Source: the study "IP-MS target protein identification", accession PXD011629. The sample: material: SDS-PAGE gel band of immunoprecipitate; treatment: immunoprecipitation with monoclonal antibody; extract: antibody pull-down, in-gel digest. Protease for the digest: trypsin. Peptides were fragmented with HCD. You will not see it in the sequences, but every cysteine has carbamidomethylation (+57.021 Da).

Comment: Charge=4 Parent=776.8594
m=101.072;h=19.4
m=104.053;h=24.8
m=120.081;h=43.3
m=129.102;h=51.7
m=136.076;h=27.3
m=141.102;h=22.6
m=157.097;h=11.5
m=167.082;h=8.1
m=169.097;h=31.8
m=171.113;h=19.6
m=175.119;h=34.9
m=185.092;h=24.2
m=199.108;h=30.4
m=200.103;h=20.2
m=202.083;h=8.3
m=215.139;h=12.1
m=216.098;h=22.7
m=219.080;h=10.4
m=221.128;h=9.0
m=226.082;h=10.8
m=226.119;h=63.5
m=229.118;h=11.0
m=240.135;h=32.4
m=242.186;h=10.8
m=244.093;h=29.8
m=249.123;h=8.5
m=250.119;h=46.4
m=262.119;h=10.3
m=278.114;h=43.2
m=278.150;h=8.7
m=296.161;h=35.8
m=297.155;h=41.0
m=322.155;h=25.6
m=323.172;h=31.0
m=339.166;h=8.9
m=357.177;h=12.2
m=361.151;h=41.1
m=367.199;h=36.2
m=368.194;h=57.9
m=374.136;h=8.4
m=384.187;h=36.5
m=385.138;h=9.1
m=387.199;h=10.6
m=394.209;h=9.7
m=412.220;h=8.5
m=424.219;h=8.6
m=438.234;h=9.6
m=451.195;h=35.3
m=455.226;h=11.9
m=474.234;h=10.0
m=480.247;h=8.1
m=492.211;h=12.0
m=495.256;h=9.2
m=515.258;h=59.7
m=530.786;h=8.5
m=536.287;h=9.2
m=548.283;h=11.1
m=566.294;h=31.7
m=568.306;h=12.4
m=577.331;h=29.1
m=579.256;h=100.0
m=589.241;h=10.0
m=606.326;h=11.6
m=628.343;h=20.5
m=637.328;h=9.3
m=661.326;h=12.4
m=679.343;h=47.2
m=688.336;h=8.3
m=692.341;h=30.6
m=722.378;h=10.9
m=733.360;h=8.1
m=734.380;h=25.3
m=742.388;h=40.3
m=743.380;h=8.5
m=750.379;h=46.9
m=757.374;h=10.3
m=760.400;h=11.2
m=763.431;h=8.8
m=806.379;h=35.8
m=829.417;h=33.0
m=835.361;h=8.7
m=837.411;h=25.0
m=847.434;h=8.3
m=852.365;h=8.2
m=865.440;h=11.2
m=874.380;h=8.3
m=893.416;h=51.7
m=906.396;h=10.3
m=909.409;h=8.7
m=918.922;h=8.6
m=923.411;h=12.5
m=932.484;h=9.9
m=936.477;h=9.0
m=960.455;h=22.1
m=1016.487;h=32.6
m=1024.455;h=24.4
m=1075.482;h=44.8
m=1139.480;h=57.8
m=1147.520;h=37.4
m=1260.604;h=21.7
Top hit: LKEAQNTCAMLTTFNEIDMSNIQEM[+15.9949]R (98%)
Mods: oxidation on M25; Calculated monoisotopic mass: 3103.4083 Da; Backbone bonds with an ion: 13 of 25; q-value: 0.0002; Species: Homo sapiens; Observed mass: 3103.408 Da; Residues whose order the peaks leave open: L1-K2, E3-A9, T12-I17
Fragment annotation: 101.072: immonium Q | 104.053: immonium M | 120.081: immonium F | 175.119: y1 | 242.186: b2 | 322.155: y2 | 339.166: NEI-H2O internal | 357.177: NEI internal | 387.199: y3-CH4SO | 451.195: y3 | 492.211: TFNE internal | 515.258: y4-CH4SO | 579.256: y4 | 628.343: y5-CH4SO | 692.341: y5 | 742.388: y6-CH4SO | 806.379: y6 | 829.417: y7-CH4SO | 893.416: y7 | 960.455: y8-CH4SO | 1016.487: b9 | 1024.455: y8 | 1075.482: y9-CH4SO | 1139.480: y9 | 1147.520: b10 | 1260.604: b11